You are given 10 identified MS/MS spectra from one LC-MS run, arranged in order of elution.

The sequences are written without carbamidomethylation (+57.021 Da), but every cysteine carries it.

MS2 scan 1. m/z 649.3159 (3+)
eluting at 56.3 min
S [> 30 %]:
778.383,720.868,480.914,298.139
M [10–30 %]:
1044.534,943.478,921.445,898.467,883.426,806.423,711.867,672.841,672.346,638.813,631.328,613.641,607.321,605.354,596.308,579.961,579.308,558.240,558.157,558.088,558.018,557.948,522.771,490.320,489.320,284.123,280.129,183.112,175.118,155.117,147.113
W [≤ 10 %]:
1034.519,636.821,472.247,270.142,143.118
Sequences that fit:
  (carb)-M(ox)SLDPADLTHDTTGLTAK | fairly confident, 90%
Precursor mass error: +8.2 ppm
Protein match: Neudesin (NENF, Q9UMX5)
Position in protein: 103-120
Protein's organism: Homo sapiens
Observed mass: 1944.926 Da
Fragment assignments:
- y1, 147.113
- int. DPA, 284.123
- y9^2+, 472.247
- y10^2+, 522.771
- y11^2+, 579.308
- y12^2+, 636.821
- y13^2+, 672.346
- y14-H2O^2+, 711.867
- y14^2+, 720.868
- y15^2+, 778.383
- y8, 806.423
- y9, 943.478
- y10, 1044.534

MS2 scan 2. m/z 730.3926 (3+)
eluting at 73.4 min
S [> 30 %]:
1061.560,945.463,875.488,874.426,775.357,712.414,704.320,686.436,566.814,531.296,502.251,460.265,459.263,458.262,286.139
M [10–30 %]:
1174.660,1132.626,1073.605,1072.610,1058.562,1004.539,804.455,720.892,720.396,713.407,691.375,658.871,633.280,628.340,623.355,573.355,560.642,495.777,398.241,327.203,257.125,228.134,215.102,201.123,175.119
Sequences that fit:
  (ac)-KPPARPSAAAAAIAVAAAEEER | fairly confident, 85%
  K(ac)PPARPSAAAAAIAVAAAEEER | doubtful, 5%
Precursor mass error: -1.9 ppm
Protein match: U3 small nucleolar RNA-associated protein 18 homolog (UTP18, Q9Y5J1)
Position in protein: 49-70
Protein's organism: Homo sapiens
Observed mass: 2188.156 Da
Fragment assignments (top candidate):
- y1, 175.119
- int. AAAI, 327.203
- y5, 633.280
- y6, 704.320
- y7, 775.357
- y8, 874.426
- y9, 945.463

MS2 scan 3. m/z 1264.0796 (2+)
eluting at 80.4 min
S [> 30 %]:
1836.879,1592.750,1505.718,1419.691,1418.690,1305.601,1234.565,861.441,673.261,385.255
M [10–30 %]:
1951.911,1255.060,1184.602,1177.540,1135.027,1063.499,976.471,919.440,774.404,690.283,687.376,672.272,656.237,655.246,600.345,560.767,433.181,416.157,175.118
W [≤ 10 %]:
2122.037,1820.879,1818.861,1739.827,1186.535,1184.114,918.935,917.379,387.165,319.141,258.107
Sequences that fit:
  EQFGNNPFSSLAGNSDSSSSQPLR at M+1 | fairly confident, 90%
Protein match: Ubiquilin-4 (UBQLN4, Q9NRR5)
Position in protein: 299-322
Protein's organism: Homo sapiens
Observed mass: 2526.145 Da (M+1 peak)
Fragment assignments:
- y1, 175.118
- b2, 258.107
- int. FGN, 319.141
- y3, 385.255
- b3-H2O, 387.165
- int. FGNN, 433.181
- y5, 600.345
- b6-H2O, 672.272
- b6-NH3, 673.261
- y6, 687.376
- b6, 690.283
- y7, 774.404
- y8, 861.441
- b8-NH3, 917.379
- y18^2+, 918.935
- y18^2+ isotope, 919.440
- y9, 976.471
- y10, 1063.499
- y22^2+, 1135.027
- y11, 1177.540
- y12, 1234.565
- p-NH3^2+, 1255.060
- y13, 1305.601
- y14, 1418.690
- y14 isotope, 1419.691
- y15, 1505.718
- y16, 1592.750
- y17, 1739.827
- y18-H2O, 1818.861
- y18, 1836.879

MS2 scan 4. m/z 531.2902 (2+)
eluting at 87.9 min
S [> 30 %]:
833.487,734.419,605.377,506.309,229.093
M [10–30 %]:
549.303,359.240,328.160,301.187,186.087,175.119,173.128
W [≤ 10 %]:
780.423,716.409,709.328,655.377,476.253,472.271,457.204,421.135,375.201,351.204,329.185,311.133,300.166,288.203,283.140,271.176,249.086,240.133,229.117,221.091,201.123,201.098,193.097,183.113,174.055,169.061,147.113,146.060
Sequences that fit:
  (carb)-GQVEVFALR | confident, 99%
Precursor mass error: -0.7 ppm
Protein match: Glutamate-rich WD repeat-containing protein 1 (GRWD1, Q9BQ67)
Position in protein: 173-181
Protein's organism: Homo sapiens
Observed mass: 1060.566 Da
Fragment assignments:
- y1, 175.119
- a2, 201.098
- int. VE-CO, 201.123
- b2, 229.093
- int. VE, 229.117
- y2-NH3, 271.176
- y2, 288.203
- a3, 300.166
- b3-NH3, 311.133
- b3, 328.160
- y3, 359.240
- b4, 457.204
- y8-H2O^2+, 472.271
- y4, 506.309
- y5, 605.377
- y6-H2O, 716.409
- y6, 734.419
- y7, 833.487

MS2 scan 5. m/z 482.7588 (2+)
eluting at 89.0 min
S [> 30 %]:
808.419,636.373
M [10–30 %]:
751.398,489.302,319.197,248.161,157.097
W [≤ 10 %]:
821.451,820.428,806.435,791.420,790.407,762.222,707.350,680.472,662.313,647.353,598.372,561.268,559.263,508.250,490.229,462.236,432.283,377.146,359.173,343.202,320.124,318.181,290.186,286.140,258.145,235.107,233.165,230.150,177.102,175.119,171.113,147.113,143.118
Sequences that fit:
  (carb)-IGDFGLATK | confident, 99%
Precursor mass error: +0.5 ppm
Protein match: Serine/threonine-protein kinase PLK1 (PLK1, P53350)
Position in protein: 192-200
Protein's organism: Homo sapiens
Observed mass: 963.503 Da
Fragment assignments:
- int. GL-CO, 143.118
- y1, 147.113
- b1, 157.097
- int. GL, 171.113
- y2-H2O, 230.150
- y2, 248.161
- int. FGL, 318.181
- y3, 319.197
- int. GDF, 320.124
- int. GDFG, 377.146
- y4, 432.283
- y5, 489.302
- y6, 636.373
- y7, 751.398
- y8-H2O, 790.407
- y8, 808.419

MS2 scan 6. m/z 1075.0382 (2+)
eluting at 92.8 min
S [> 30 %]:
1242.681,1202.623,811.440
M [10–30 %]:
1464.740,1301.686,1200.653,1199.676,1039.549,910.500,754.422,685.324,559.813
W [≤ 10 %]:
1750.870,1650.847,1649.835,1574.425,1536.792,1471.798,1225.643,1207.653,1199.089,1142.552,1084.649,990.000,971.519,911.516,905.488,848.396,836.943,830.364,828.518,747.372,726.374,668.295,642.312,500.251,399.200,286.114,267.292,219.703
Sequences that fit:
  (carb)-AGNLTNAYVYEVGPGPGGITR | confident, 99%
Precursor mass error: +0.9 ppm
Protein match: Dimethyladenosine transferase 1, mitochondrial (TFB1M, Q8WVM0)
Position in protein: 51-71
Protein's organism: Homo sapiens
Observed mass: 2148.062 Da
Fragment assignments:
- b3, 286.114
- b4, 399.200
- b5, 500.251
- b7-NH3, 668.295
- b7, 685.324
- y8, 754.422
- y9, 811.440
- b8-H2O, 830.364
- b8, 848.396
- y10, 910.500
- y11, 1039.549
- y12, 1202.623
- y13, 1301.686
- y14, 1464.740
- y16, 1649.835
- y16 isotope, 1650.847
- y17, 1750.870

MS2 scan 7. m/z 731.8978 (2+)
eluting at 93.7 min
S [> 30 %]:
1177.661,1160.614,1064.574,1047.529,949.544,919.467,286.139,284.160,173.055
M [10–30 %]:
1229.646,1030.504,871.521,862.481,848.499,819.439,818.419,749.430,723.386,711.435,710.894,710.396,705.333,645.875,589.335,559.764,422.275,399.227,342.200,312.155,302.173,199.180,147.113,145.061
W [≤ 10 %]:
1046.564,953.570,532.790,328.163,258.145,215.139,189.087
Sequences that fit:
  (carb)-ELLDTVNNVFKK | confident, 99%
Precursor mass error: -1.2 ppm
Protein match: Programmed cell death protein 10 (PDCD10, Q9BUL8)
Position in protein: 140-151
Protein's organism: Homo sapiens
Observed mass: 1461.781 Da
Fragment assignments:
- a1, 145.061
- y1, 147.113
- b1, 173.055
- a2, 258.145
- b2, 286.139
- int. VNN, 328.163
- int. LLD, 342.200
- b3, 399.227
- y3, 422.275
- y9^2+, 532.790
- y10^2+, 589.335
- y11^2+, 645.875
- p-NH3^2+, 723.386
- y6, 749.430
- y7, 848.499
- y8, 949.544
- y9-H2O, 1046.564
- y9, 1064.574
- y10, 1177.661

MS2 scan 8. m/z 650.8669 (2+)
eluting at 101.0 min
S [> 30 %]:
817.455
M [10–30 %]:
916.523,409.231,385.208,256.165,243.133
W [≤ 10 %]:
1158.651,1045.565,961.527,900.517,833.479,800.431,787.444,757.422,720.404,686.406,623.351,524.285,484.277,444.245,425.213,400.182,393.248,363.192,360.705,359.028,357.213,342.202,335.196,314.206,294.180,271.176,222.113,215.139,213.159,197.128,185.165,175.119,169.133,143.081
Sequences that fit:
  (carb)-VLEVPPVVYSR | confident, 99%
Precursor mass error: +0.4 ppm
Protein match: Cytosolic acyl coenzyme A thioester hydrolase (ACOT7, O00154)
Position in protein: 173-183
Protein's organism: Homo sapiens
Observed mass: 1299.719 Da
Fragment assignments:
- b1, 143.081
- int. VP-CO, 169.133
- y1, 175.119
- int. VP, 197.128
- int. LE-CO, 215.139
- int. LE, 243.133
- b2, 256.165
- int. VPP, 294.180
- int. LEV, 342.202
- a3, 357.213
- y6^2+, 360.705
- b3, 385.208
- int. VPPV, 393.248
- y7^2+, 409.231
- y3, 425.213
- b4, 484.277
- y4, 524.285
- y5, 623.351
- y6, 720.404
- y7-NH3, 800.431
- y7, 817.455
- y8, 916.523
- y9, 1045.565
- y10, 1158.651

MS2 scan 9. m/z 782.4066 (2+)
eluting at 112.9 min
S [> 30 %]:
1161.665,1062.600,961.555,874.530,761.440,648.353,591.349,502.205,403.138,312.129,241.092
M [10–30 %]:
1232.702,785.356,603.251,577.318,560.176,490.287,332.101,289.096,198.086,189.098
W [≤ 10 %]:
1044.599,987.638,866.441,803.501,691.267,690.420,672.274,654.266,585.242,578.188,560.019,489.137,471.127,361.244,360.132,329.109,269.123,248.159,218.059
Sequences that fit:
  (carb)-AGCAVTSLLASELTK | confident, 99%
Precursor mass error: +0.8 ppm
Protein match: Protein diaphanous homolog 1 (DIAPH1, O60610)
Position in protein: 1225-1239
Protein's organism: Homo sapiens
Observed mass: 1562.799 Da
Fragment assignments:
- int. GC, 218.059
- y2, 248.159
- int. GCA, 289.096
- b3, 332.101
- y3, 361.244
- b4, 403.138
- y4, 490.287
- b5, 502.205
- y5, 577.318
- b6-H2O, 585.242
- b6, 603.251
- y6, 648.353
- b7-H2O, 672.274
- y7, 761.440
- b8-H2O, 785.356
- y8, 874.530
- y9, 961.555
- y10-H2O, 1044.599
- y10, 1062.600
- y11, 1161.665
- y12, 1232.702

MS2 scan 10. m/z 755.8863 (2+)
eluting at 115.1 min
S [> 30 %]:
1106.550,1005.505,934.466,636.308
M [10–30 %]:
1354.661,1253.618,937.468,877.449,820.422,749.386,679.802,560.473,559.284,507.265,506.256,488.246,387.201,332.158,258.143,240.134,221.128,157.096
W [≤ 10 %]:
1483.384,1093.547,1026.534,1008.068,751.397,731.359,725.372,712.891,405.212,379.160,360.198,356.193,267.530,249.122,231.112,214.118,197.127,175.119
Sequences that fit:
  (carb)-LTFTAGGAIEFGQR | confident, 99%
Precursor mass error: +0.3 ppm
Protein match: WW domain-binding protein 2 (WBP2, Q969T9)
Position in protein: 112-125
Protein's organism: Homo sapiens
Observed mass: 1509.758 Da
Fragment assignments:
- b1, 157.096
- y1, 175.119
- int. TF-CO, 221.128
- int. TF-H2O, 231.112
- b2-H2O, 240.134
- int. TF, 249.122
- b2, 258.143
- y3, 360.198
- b3-H2O, 387.201
- b3, 405.212
- b4-H2O, 488.246
- b4, 506.256
- y4, 507.265
- b5-H2O, 559.284
- y5, 636.308
- y6, 749.386
- y7, 820.422
- y8, 877.449
- y9, 934.466
- y10, 1005.505
- y11, 1106.550
- y12, 1253.618
- y13, 1354.661

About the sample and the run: The sample was prepared from Homo sapiens. enzyme=trypsin. The fragments were produced by HCD.